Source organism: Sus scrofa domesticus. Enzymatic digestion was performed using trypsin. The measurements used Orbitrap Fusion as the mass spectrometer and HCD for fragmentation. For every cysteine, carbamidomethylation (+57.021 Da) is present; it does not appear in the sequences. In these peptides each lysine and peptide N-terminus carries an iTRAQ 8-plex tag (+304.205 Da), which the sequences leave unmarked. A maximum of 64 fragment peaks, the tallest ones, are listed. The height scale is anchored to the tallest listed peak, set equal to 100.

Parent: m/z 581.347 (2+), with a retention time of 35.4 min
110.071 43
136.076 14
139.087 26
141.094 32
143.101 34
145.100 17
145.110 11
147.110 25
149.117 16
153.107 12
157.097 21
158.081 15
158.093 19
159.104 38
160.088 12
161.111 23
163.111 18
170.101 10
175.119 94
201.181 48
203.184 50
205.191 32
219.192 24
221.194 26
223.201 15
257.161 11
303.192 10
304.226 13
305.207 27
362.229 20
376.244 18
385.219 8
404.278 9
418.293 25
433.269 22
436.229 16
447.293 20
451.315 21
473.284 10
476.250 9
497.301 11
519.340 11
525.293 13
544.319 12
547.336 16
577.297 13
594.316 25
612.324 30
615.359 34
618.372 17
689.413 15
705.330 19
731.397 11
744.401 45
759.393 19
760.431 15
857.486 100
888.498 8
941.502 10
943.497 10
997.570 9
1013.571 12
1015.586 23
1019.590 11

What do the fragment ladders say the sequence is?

The precursor sits at m/z 581.347 with charge 2+, so the neutral mass is 1160.679 Da.

The y-ion series, read from the C-terminus, with a start of 19.018 (water plus a proton):
y1 175.119: +156.101 = R
y ion 473.284: +298.165 = a stretch that the mass alone does not identify
y ion 544.319: +71.035 = A
y ion 615.359: +71.040 = A
y ion 744.401: +129.042 = E
Taking the last y ion from MH+ leaves 417.29 = L/I with the terminal +304.21

b series read N-terminus first; origin at a proton (1.007):
b1 418.293: +417.286 = L/I with the terminal +304.21
b2 547.336: +129.043 = E
b3 618.372: +71.036 = A
b4 689.413: +71.041 = A
b6 888.498: +199.085 = perhaps A + Q (order unknown)
From the final b ion to the whole peptide (MH+ minus water): 255.18 = perhaps R + V (order unknown)

Across the two ladders, b 888.498 to the complement of y 175.119: 99.08 = V

From these steps alone: LEAA<199.085>VR. I and L are not distinguished.

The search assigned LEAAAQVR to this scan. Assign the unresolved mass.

199.085 Da is AQ, whose residues add up to 199.096.
Whole peptide: calculated 1160.682 Da, measured 1160.679.

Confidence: firm
Ions assigned: 158.093 -> y1-17, 175.119 -> y1, 257.161 -> y2-17, 385.219 -> y3-17, 418.293 -> b1, 473.284 -> y4, 519.340 -> a2, 544.319 -> y5, 547.336 -> b2, 615.359 -> y6, 618.372 -> b3, 689.413 -> b4, 744.401 -> y7, 888.498 -> b6